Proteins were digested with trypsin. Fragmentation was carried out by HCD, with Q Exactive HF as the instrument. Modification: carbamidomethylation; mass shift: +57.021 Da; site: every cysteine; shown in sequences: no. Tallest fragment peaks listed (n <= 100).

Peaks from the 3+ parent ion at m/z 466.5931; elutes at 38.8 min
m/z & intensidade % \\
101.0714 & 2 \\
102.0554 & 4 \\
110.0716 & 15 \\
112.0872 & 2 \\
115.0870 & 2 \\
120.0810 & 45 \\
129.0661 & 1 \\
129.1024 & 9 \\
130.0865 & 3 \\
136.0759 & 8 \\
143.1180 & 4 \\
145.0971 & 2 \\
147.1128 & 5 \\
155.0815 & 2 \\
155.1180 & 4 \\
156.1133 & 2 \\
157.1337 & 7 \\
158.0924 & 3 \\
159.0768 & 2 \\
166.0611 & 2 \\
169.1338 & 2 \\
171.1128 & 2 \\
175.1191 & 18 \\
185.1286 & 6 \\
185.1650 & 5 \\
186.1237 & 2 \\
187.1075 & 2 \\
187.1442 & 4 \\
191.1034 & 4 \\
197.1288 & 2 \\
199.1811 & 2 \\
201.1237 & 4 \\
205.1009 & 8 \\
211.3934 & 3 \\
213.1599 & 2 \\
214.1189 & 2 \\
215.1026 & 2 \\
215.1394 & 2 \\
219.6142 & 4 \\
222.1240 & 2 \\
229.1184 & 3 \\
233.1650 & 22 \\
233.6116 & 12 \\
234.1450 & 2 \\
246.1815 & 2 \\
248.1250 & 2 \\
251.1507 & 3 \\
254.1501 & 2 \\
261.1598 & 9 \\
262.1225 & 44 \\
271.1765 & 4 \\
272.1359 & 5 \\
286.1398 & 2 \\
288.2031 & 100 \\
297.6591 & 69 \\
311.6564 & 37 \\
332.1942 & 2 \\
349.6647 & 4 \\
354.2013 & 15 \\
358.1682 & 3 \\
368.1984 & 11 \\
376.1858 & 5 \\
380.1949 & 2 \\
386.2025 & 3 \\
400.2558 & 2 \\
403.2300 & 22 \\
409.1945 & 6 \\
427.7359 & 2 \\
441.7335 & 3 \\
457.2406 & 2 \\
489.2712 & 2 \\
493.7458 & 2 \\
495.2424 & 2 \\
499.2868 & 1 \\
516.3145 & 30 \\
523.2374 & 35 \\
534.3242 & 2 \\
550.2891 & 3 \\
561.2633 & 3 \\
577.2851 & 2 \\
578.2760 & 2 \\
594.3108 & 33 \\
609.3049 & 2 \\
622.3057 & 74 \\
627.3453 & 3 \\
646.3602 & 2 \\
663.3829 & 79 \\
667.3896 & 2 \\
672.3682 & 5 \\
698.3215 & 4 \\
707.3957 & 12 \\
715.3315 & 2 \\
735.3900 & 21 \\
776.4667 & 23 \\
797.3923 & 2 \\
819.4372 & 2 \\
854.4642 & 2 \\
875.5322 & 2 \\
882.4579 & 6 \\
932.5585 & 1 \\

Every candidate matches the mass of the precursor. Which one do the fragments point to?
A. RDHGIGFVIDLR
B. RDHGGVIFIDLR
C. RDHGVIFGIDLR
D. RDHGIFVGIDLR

RDHGGVIFIDLR, option B. b and y ions matched in the spectrum: 11 for A, 21 for B, 11 for C and 11 for D.

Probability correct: 99%
Matched peaks:
288.2031	y2
663.3829	y5
622.3057	b6
120.0810	imm F
262.1225	b5(2+)
311.6564	b6(2+)
523.2374	b5
594.3108	a6
516.3145	y4
776.4667	y6
403.2300	y3
233.1650	IF-CO internal
735.3900	b7
175.1191	y1
110.0716	imm H
707.3957	a7
233.6116	b4(2+)
368.1984	b7(2+)
261.1598	IF internal
205.1009	b3(2+)
882.4579	b8
409.1945	b3
185.1650	VI-CO internal
376.1858	FID internal
272.1359	b2
271.1765	y2-NH3
201.1237	ID-CO internal
158.0924	y1-NH3
229.1184	ID internal
441.7335	b8(2+)
386.2025	y3-NH3
875.5322	y7
332.1942	y5(2+)
213.1599	VI internal
495.2424	a5
854.4642	a8
214.1189	GGV internal
112.0872	imm R-NH3
646.3602	y5-NH3
489.2712	b9-H2O(2+)
932.5585	y8
499.2868	y4-NH3